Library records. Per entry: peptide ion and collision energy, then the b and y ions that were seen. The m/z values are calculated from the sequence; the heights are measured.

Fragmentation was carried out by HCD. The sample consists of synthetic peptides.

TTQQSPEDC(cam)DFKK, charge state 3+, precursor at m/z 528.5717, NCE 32
147.113	24	y1
203.103	46	b2
211.642	3	y3++
269.155	1	y4++
275.208	15	y2
331.161	5	b3
349.171	17	y5++
406.684	13	y6++
422.276	26	y3
459.220	6	b4
471.205	4	y7++
519.732	100	y8++
537.303	12	y4
546.252	7	b5
563.248	56	y9++
627.277	12	y10++
643.305	1	b6
691.306	8	y11++
697.334	27	y5
719.301	1	b12++
741.830	7	y12++
812.361	34	y6
941.403	14	y7
1038.456	41	y8
1125.488	20	y9
1253.547	2	y10

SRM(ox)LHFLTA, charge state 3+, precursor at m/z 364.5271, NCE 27
191.103	8	y2
244.140	3	b2
321.163	94	b5++
394.697	100	b6++
451.239	31	b7++
501.763	4	b8++
504.260	7	b4
641.319	51	b5
788.387	9	b6

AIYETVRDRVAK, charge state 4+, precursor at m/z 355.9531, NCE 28
147.113	8	y1
185.128	5	b2
218.150	1	y2
237.163	1	y4++
315.526	1	y8+++
317.218	1	y3
358.540	2	y9+++
372.727	1	y6++
412.895	24	y10+++
422.262	2	y7++
472.785	55	y8++
537.307	100	y9++
588.346	2	y5
618.838	32	y10++

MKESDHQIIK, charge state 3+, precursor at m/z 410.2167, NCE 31
147.113	100	y1
260.143	8	b2
260.197	27	y2
319.703	16	y5++
373.281	5	y3
389.185	7	b3
420.732	11	y7++
428.685	30	b7++
501.340	6	y4
549.301	38	y9++
638.398	6	y5
728.303	9	b6
840.457	6	y7
856.362	8	b7
969.500	19	y8

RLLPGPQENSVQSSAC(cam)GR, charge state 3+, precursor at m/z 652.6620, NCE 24
175.119	5	y1
232.140	6	y2
270.192	3	b2
381.735	3	b7++
383.169	10	y7++
383.277	100	b3
392.171	8	y3
432.703	8	y8++
446.256	7	b8++
463.208	9	y4
503.277	4	b9++
537.351	15	b5
546.793	40	b10++
550.240	23	y5
596.328	11	b11++
637.272	67	y6
660.357	15	b12++
703.873	9	b13++
710.318	10	y13++
747.389	4	b14++
762.462	16	b7
765.331	95	y7
782.908	3	b15++
787.355	49	y15++
843.897	4	y16++
864.399	14	y8
891.505	8	b8
951.431	9	y9
1005.548	9	b9
1065.474	11	y10
1092.580	15	b10
1191.648	17	b11
1194.517	7	y11
1319.707	3	b12

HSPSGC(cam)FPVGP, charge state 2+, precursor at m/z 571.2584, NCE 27
116.071	28	y1
173.092	100	y2
225.098	3	b2
313.621	2	b6++
369.213	24	y4
387.155	10	b7++
435.682	22	b8++
485.216	4	b9++
513.727	2	b10++
516.282	5	y5
626.235	13	b6
773.304	64	b7
870.356	2	b8
969.425	80	b9
1026.446	22	b10

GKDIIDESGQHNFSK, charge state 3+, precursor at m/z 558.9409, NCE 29
147.113	10	y1
186.124	49	b2
234.145	11	y2
301.151	24	b3
316.661	6	y5++
381.213	6	y3
409.201	4	y7++
414.235	18	b4
452.717	24	y8++
458.225	1	b9++
495.256	13	y4
517.239	17	y9++
527.319	5	b5
574.752	30	y10++
590.783	4	b11++
631.294	67	y11++
632.315	24	y5
642.346	9	b6
647.805	5	b12++
687.836	31	y12++
721.339	5	b13++
745.350	100	y13++
760.374	2	y6
764.855	6	b14++
771.388	4	b7
817.395	10	y7
904.427	13	y8
1033.470	6	y9
1043.500	2	b10
1148.497	15	y10
1261.581	4	y11

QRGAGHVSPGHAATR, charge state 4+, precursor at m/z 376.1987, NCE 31
175.119	30	y1
278.154	35	y5++
304.157	61	b6++
306.664	10	y6++
347.204	49	y3
353.691	11	b7++
355.191	48	y7++
397.207	24	b8++
398.707	42	y8++
418.241	100	y4
470.247	53	b5
474.244	38	b10++
555.300	11	y5
607.306	22	b6
612.321	23	y6
706.374	11	b7
709.374	12	y7

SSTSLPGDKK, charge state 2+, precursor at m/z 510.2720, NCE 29
147.113	8	y1
175.071	21	b2
275.208	39	y2
423.240	16	y8++
447.256	5	y4
466.756	7	y9++
544.309	100	y5
657.393	20	y6
744.425	36	y7
845.473	31	y8

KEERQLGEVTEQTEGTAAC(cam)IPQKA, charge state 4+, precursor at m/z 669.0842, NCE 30
218.150	31	y2
222.134	12	y4++
443.261	100	y4
535.285	11	b9++
585.809	20	b10++
650.331	56	b11++
653.320	9	b18+++
714.360	37	b12++
716.376	34	y6
764.884	24	b13++
787.413	40	y7
829.405	17	b14++
857.916	11	b15++
858.450	24	y8
970.495	11	b8
979.477	10	b18++
1016.519	20	y10
1059.492	10	b19++

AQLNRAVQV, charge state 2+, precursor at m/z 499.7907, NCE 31
118.086	12	y1
200.103	78	b2
246.145	17	y2
292.169	5	b5++
313.187	5	b3
327.688	7	b6++
345.213	2	y3
377.222	6	b7++
400.243	1	y7++
441.251	4	b8++
464.272	1	y8++
572.352	6	y5
583.331	14	b5
654.368	32	b6
686.394	35	y6
753.437	68	b7
799.478	100	y7
881.495	14	b8
927.537	1	y8

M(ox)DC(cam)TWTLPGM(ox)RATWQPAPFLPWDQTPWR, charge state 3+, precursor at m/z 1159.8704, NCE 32
175.119	12	y1
263.070	26	b2
423.100	25	b3
458.251	18	y3
524.148	13	b4
543.262	15	y8++
559.299	7	y4
599.804	7	y9++
687.357	56	y5
710.227	4	b5
721.864	10	y11++
802.384	8	y6
811.275	8	b6
988.464	4	y7
1085.516	100	y8
1127.071	4	y18++
1198.600	11	y9
1277.626	28	y21++
1345.669	9	y10
1442.722	66	y11
1513.759	6	y12
1610.811	42	y13
1739.734	5	b14

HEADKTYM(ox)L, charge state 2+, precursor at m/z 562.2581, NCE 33
132.102	8	y1
267.109	100	b2
279.137	41	y2
338.146	13	b3
341.661	6	b6++
423.193	11	b7++
442.201	19	y3
453.173	27	b4
496.711	14	b8++
581.268	20	b5
671.343	6	y5
682.315	14	b6
786.370	6	y6
845.379	25	b7
857.407	47	y7
986.450	34	y8

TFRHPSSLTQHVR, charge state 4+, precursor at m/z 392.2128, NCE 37
175.119	75	y1
203.116	3	b3++
206.127	23	y3++
249.123	5	b2
271.645	5	b4++
274.187	73	y2
320.172	7	b5++
320.680	9	y5++
342.189	3	y9+++
363.688	14	b6++
405.224	100	b3
407.204	14	b7++
411.246	70	y3
420.738	3	y7++
463.746	3	b8++
464.254	4	y8++
512.780	1	y9++
539.305	37	y4
542.283	50	b4
578.299	1	b10++
581.310	1	y10++
640.353	57	y5
726.368	1	b6
753.437	15	y6
813.400	5	b7
840.469	10	y7
926.484	2	b8
927.501	15	y8